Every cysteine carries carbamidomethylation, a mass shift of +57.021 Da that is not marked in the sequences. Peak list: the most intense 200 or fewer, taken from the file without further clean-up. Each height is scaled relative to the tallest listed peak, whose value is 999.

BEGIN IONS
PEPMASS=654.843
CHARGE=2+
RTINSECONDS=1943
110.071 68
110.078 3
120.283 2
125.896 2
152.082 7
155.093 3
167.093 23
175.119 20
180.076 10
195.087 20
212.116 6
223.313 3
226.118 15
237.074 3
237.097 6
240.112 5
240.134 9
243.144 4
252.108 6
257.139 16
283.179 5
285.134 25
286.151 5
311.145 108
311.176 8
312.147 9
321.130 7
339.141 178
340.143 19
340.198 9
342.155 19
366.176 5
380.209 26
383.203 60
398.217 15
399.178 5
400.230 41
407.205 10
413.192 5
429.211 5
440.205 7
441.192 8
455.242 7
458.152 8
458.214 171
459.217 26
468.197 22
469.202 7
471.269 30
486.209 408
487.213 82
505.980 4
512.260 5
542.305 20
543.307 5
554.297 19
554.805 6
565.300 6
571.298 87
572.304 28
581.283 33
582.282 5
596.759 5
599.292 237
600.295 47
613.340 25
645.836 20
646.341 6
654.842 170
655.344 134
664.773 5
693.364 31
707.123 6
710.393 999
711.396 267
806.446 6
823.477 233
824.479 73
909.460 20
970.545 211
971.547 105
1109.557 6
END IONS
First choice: SGGHFIPAAAPQR
P(correct): 0.99
Mods: none | Chemical formula: C58H89N19O16 | Explained intensity: 95% | Backbone bonds with an ion: 8 of 12 | From protein: Esterase OVCA2 (OVCA2, Q8WZ82) | Taxon: Homo sapiens | Measured neutral mass: 1307.671 Da | Residues the ladder does not order: S1-H4, P11-Q12
Fragment annotation: {"175.119": "y1", "400.230": "y3", "471.269": "y4", "542.305": "y5", "613.340": "y6", "710.393": "y7", "823.477": "y8", "970.545": "y9", "339.141": "b4", "486.209": "b5", "599.292": "b6", "909.460": "b10", "286.151": "y2-NH3", "383.203": "y3-NH3", "693.364": "y7-NH3", "806.446": "y8-NH3", "321.130": "b4-H2O", "468.197": "b5-H2O", "581.283": "b6-H2O", "311.145": "a4", "458.214": "a5", "571.298": "a6", "645.836": "prec-H2O++", "654.842": "prec++", "167.093": "int(GH-CO)", "195.087": "int(GH)", "226.118": "int(PQ)", "240.134": "int(PAA)", "252.108": "int(GGH)", "257.139": "int(HF-CO)", "285.134": "int(HF)", "342.155": "int(GHF)", "398.217": "int(HFI)", "399.178": "int(GGHF)", "455.242": "int(GHFI)", "110.071": "imm H", "312.147": "a4 isotope", "340.143": "b4 isotope", "459.217": "a5 isotope", "469.202": "b5-H2O isotope", "487.213": "b5 isotope", "543.307": "y5 isotope", "572.304": "a6 isotope", "582.282": "b6-H2O isotope", "600.295": "b6 isotope", "646.341": "prec-H2O++ isotope", "655.344": "prec++ isotope", "711.396": "y7 isotope", "824.479": "y8 isotope", "971.547": "y9 isotope"}

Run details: Sample origin: Homo sapiens. These are HCD spectra.